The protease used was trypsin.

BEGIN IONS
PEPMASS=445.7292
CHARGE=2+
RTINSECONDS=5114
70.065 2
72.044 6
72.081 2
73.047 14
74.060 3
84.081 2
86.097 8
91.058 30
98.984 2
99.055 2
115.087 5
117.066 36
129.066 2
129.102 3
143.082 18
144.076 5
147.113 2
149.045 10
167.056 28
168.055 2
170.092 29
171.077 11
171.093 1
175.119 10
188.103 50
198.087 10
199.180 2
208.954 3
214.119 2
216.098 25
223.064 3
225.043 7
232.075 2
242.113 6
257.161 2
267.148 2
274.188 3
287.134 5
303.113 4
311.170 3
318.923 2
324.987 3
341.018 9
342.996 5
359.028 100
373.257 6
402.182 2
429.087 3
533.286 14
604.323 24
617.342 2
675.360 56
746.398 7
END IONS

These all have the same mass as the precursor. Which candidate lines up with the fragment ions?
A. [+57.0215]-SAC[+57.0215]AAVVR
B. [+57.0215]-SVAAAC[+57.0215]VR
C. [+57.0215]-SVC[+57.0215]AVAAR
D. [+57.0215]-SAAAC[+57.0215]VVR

D. b and y ion matches: 6 for A, 3 for B, 2 for C and 10 for D.

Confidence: 85%
Assignments:
72.081	immonium V
115.087	int AA-CO
117.066	a1
143.082	int AA
175.119	y1
188.103	a2
198.087	b2-H2O
214.119	int AAA
216.098	b2
232.075	int AC[+57.0215]
257.161	y2-NH3
267.148	y4 2+
274.188	y2
287.134	b3
303.113	int AAC[+57.0215]
373.257	y3
402.182	int AAC[+57.0215]V
533.286	y4
604.323	y5
675.360	y6
746.398	y7